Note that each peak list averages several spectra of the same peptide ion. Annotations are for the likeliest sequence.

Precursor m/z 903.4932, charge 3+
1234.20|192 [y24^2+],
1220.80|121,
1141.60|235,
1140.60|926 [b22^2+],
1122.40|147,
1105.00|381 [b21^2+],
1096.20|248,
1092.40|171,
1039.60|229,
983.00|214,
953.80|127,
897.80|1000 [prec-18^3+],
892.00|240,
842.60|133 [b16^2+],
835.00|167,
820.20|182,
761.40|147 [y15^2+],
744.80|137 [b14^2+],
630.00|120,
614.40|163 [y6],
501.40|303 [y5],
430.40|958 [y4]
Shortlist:
* QLLATASC[Carbamidomethyl]SQKPSDPVLNALLAPVSK, 90%
Modified residues: carbamidomethylation on C8; Explained intensity: 66%; Backbone bonds with an ion: 7 of 25; Order not fixed by the main ion series: Q1-L2, L3-K11, P12-D14, P15-V16, L17-L20, P23-K26

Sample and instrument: The sample was taken from Danio rerio. For these spectra the fragmentation method was CID. Fragment tolerance: 0.5 m/z.